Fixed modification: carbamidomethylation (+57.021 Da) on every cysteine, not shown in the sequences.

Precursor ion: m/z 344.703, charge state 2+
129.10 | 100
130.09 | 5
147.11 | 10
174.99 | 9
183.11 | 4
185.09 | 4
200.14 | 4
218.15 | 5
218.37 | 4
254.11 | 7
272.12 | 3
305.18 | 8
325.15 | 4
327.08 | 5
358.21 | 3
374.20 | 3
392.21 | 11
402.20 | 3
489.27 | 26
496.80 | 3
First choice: AKPSSAK
Conf.: 98%
Could also be: none in contention
PTMs: none
Theoretical neutral mass: 687.3915 Da
Matched intensity: 84%
Cleavages seen: 5 of 6
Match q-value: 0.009
Protein: Large ribosomal subunit protein uL1 (rplA, B4EYV2)
Location: 199-205
Matched peaks: y(1)-H2O = 129.10, y(1)-NH3 = 130.09, y(1) = 147.11, b(2)-NH3 = 183.11, b(2) = 200.14, y(2) = 218.15, internal-PSS-H2O = 254.11, internal-PSS = 272.12, y(3) = 305.18, y(4)-H2O = 374.20, y(4) = 392.21, y(5) = 489.27

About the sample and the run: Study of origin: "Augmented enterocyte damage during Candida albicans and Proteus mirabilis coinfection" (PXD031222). The study's record names Candida albicans and Proteus mirabilis HI4320. The sample: strain: HI4320; medium: KBM cell culture medium; treatment: none (unconditioned medium); time: 5 h. Protease for the digest: trypsin. Tandem mass spectra were obtained on Q Exactive HF.